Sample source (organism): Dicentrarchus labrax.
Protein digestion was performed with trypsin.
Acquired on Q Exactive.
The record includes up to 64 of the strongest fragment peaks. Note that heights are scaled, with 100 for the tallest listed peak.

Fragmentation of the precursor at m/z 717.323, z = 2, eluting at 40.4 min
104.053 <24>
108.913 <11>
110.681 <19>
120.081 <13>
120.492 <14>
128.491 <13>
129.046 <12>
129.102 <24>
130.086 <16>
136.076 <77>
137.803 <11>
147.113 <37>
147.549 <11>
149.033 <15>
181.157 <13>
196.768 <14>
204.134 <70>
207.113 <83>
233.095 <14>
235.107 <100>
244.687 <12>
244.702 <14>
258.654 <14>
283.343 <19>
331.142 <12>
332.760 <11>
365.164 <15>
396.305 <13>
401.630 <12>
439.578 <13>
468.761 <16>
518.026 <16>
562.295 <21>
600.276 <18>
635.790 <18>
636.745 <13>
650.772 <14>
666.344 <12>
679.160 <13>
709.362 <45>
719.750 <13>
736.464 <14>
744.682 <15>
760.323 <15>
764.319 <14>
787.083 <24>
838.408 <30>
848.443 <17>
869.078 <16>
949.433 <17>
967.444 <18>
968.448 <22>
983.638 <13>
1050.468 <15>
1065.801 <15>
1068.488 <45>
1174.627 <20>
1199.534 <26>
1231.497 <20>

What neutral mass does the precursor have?
M = (m/z − 1.00728) × 2 = 1432.631 Da.

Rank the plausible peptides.
YAMTEEFSRDGK
Confidence: 0.99

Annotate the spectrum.
immonium M = 104.05; immonium F = 120.08; y1-18 = 129.10; y1-17 = 130.09; immonium Y = 136.08; y1 = 147.11; y2 = 204.13; a2 = 207.11; MT internal = 233.10; b2 = 235.11; y5 = 562.30; y10^2 = 600.28; y11^2 = 635.79; y6 = 709.36; y7 = 838.41; y8-18 = 949.43; y8 = 967.44; y8 iso1 = 968.45; y9 = 1068.49; y10 = 1199.53

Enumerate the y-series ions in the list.
y1, y2, y5, y6, y7, y8, y9, y10 and y11.

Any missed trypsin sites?
1 missed: after R9.